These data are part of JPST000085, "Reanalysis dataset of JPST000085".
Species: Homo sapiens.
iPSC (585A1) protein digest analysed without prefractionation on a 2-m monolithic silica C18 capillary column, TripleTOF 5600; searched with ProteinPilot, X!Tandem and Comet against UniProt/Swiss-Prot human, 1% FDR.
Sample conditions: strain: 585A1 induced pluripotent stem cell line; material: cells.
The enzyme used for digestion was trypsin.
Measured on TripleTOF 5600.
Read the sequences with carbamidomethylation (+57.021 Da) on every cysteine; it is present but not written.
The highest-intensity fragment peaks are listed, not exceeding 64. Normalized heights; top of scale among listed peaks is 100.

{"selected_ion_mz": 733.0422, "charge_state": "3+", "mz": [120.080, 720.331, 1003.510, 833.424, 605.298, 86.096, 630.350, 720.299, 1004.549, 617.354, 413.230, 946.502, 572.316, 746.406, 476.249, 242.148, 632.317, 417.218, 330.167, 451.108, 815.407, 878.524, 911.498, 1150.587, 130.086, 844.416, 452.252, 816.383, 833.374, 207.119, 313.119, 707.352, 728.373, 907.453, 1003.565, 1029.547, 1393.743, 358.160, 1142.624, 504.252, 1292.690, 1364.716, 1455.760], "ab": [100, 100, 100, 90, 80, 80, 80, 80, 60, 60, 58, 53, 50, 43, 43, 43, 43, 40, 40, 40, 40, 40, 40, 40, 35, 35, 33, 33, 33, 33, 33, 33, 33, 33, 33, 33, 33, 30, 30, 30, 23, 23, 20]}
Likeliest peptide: FLQDTLDTLFGILDENSQK (good, 90%)
Formula: C98H153N23O34
Error: +4.4 ppm
Explained intensity: 45%
Bond coverage: 9 of 18
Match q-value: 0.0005
Protein match: Dedicator of cytokinesis protein 4 (DOCK4, Q8N1I0)
Protein positions: 615-633
Peak assignments:
86.096: immonium L/I
120.080: immonium F
130.086: y1-NH3
330.167: int. DTL
476.249: y4
504.252: b4
605.298: b5
720.331: y6
815.407: b7-H2O
816.383: b7-NH3
833.424: b7
946.502: y8
1003.510: y9
1029.547: b9-H2O
1150.587: y10
1364.716: b12